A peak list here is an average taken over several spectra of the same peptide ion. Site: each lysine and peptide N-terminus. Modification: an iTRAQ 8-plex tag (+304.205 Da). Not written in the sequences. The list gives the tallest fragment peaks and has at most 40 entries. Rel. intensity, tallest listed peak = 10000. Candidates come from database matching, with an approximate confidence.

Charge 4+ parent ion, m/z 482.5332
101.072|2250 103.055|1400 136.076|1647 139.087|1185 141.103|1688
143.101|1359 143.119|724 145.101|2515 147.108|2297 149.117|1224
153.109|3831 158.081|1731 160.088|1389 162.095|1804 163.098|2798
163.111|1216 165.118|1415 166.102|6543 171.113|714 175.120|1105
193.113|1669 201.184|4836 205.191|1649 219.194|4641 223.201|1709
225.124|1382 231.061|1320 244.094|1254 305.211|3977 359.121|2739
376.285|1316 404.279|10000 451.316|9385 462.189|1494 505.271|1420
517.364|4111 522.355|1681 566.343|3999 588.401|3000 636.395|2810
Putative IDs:
1) VIAVDDQFVNAK: 99%
Intensity explained: 40%; Protein's organism: Escherichia coli
Interpreted peaks:
| m/z | ion |
|---|---|
| 404.279 | b1 |
| 451.316 | y1 |
| 517.364 | b2 |
| 305.211 | intact tag |
| 588.401 | b3 |
| 636.395 | y3 |
| 359.121 | int. DDQ |
| 101.072 | imm. Q |
| 522.355 | y2 |
| 376.285 | a1 |

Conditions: The sample was prepared from Escherichia coli. Fragmentation method: HCD.